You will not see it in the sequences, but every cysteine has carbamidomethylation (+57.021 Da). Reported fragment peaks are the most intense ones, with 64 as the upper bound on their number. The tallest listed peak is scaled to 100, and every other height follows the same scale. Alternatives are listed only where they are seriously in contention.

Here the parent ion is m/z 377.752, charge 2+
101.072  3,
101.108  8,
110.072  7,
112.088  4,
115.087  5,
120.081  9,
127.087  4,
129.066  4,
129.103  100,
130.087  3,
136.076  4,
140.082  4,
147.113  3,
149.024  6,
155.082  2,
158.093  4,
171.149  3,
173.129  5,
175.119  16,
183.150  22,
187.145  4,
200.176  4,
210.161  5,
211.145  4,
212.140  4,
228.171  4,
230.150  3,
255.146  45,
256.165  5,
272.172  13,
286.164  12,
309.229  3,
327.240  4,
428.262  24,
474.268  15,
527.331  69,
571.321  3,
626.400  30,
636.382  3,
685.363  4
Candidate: KVAALPR
Certainty: 95%
Mods: none | Elemental formula: C34H63N11O8 | Calculated mass: 753.4861 Da | Bond coverage: 4 of 6 | Order taken from the database: A3-L5
Fragment annotation:
| m/z | ion |
|---|---|
| 101.108 | a1 |
| 112.088 | immonium R-NH3 |
| 158.093 | y1-NH3 |
| 175.119 | y1 |
| 200.176 | a2 |
| 210.161 | b2-H2O |
| 211.145 | b2-NH3 |
| 228.171 | b2 |
| 255.146 | y2-NH3 |
| 256.165 | internal-AAL |
| 272.172 | y2 |
| 527.331 | y5 |
| 626.400 | y6 |

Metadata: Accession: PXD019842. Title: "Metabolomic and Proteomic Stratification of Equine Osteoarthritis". The sample was obtained from Equus caballus. Recorded for this sample: material: synovial fluid; extract: native (no depletion). Peptides were generated by digestion with trypsin. MS instrument: Q Exactive.